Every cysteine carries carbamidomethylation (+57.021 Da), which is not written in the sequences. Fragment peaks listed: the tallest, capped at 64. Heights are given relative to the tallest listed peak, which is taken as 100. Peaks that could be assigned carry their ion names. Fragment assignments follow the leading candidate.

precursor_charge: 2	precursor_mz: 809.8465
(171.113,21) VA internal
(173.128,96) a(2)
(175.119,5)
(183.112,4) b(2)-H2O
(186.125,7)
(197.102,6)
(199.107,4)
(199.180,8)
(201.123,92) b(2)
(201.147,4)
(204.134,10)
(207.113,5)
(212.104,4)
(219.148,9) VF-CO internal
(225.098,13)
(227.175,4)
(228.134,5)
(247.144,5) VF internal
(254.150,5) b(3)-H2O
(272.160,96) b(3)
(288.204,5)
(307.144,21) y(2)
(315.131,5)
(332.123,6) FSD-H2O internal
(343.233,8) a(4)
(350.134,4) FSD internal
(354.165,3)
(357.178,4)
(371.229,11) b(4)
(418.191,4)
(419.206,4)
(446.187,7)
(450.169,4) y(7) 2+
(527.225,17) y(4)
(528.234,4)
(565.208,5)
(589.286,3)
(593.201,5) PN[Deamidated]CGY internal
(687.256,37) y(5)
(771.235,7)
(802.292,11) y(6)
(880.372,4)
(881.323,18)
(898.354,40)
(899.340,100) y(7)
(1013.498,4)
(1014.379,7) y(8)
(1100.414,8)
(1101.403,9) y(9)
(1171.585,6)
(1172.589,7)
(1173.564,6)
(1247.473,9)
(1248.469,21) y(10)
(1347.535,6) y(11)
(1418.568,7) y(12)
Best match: TVAVFSDPN[Deamidated]CGYCK
Confidence in the match: 99%
Mods: deamidation on N9
Molecular formula: C69H103N17O24S2
Theoretical neutral mass: 1617.6803 Da
Explained intensity: 73%
Backbone bonds with an ion: 10 of 13
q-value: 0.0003
Source protein: Thiol:disulfide interchange protein (dsbC, Q1LIG4)
Organism: Cupriavidus metallidurans
Precursor neutral mass: 1617.678 Da
Residues whose order the peaks leave open: T1-V2, G11-Y12, C13-K14

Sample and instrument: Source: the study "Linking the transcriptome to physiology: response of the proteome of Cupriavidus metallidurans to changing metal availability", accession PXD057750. The sample analysed here came from Cupriavidus metallidurans CH34. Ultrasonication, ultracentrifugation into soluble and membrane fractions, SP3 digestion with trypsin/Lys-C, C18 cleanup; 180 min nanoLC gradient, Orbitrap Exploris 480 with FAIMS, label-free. Conditions of this sample: medium: Tris-buffered mineral salt medium with sodium gluconate. Protein cleavage by trypsin. Which instrument and fragmentation? Orbitrap Exploris 480 and HCD.